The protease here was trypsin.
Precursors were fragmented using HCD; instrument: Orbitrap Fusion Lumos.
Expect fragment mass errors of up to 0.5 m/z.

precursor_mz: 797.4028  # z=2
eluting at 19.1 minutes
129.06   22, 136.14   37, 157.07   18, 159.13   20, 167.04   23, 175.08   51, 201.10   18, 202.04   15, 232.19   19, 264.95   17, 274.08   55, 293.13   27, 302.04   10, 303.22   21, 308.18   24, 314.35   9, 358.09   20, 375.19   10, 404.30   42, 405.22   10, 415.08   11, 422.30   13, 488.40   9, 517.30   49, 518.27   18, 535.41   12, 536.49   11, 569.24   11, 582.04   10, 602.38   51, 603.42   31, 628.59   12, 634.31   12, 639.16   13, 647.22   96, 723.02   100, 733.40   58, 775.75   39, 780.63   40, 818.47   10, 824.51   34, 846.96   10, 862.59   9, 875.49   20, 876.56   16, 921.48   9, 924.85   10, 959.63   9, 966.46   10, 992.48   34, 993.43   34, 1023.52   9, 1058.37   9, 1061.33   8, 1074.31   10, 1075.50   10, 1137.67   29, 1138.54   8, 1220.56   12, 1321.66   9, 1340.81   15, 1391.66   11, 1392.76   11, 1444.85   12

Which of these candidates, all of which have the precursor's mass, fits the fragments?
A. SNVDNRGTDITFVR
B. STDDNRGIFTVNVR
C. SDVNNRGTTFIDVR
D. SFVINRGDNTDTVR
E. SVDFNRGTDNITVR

The answer is SVDFNRGTDNITVR, option E. Matched ions (b and y): 8 for A, 4 for B, 7 for C, 4 for D and 10 for E.

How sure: 99%
Fragment ions: 647.22 (y11++) | 274.08 (a3 or y2) | 602.38 (y5) | 175.08 (y1) | 992.48 (b9) | 875.49 (y8) | 159.13 (a2) | 157.07 (y1-H2O) | 1391.66 (a13) | 302.04 (b3) | 375.19 (y3) | 818.47 (y7) | 488.40 (y4)